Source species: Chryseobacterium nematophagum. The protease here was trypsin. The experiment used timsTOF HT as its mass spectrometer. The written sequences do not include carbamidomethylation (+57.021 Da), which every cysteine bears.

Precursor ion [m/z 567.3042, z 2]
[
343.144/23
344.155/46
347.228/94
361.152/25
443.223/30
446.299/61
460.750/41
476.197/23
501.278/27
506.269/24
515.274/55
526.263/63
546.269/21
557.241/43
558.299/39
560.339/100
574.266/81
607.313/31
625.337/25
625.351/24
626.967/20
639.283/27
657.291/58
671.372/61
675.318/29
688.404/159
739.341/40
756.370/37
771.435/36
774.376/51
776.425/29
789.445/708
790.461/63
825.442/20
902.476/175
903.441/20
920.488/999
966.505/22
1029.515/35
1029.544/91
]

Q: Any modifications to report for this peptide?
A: No.

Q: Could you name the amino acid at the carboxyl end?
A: Lysine, K.

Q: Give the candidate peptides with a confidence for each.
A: NVMTQNVTVK (very high, 99%)

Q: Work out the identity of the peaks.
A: 347.228 y_3, 446.299 y_4, 560.339 y_5, 688.404 y_6, 789.445 y_7, 920.488 y_8, 460.750 y_8++, 574.266 b_5, 671.372 y_6-NH3, 771.435 y_7-H2O, 902.476 y_8-H2O, 501.278 y_9-H2O++, 557.241 b_5-NH3, 546.269 a_5, 558.299 prec-H2O++, 343.144 int MTQ-H2O, 344.155 int TQN, 361.152 int MTQ, 443.223 int TQNV

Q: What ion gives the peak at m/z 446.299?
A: The signal at m/z 446.299 corresponds to y_4, namely the last 4 residues (VTVK), charge 1+.

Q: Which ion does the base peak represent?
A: m/z 920.488 represents y_8, namely the last 8 residues (MTQNVTVK), charge 1+.

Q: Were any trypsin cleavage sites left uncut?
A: None were missed.